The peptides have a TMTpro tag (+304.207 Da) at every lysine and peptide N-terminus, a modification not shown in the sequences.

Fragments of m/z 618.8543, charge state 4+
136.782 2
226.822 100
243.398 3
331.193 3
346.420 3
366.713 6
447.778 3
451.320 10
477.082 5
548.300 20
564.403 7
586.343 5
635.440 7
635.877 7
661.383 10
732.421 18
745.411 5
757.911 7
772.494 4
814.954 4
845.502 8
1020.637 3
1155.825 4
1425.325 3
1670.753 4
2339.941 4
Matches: {"ENLALLDEVEQAAHALK": "99%"}
Molecular formula: C97[13C]14H184N24[15N]4O34
Calculated mass: 2471.3881 Da
Precursor error: +0.0 ppm
Bonds covered: 11 of 16
Observed mass: 2471.388 Da
Residues the ladder does not order: E1-N2, D7-E8, E10-A13
Peak labels:
y1: 451.320
b2: 548.300
y2: 564.403
y8 2+: 586.343
y3: 635.440
y9 2+: 635.877
b3: 661.383
b4: 732.421
y11 2+: 757.911
y4: 772.494
b5: 845.502

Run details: The proteins underwent trypsin digestion. The measurements were made on Orbitrap Fusion Lumos.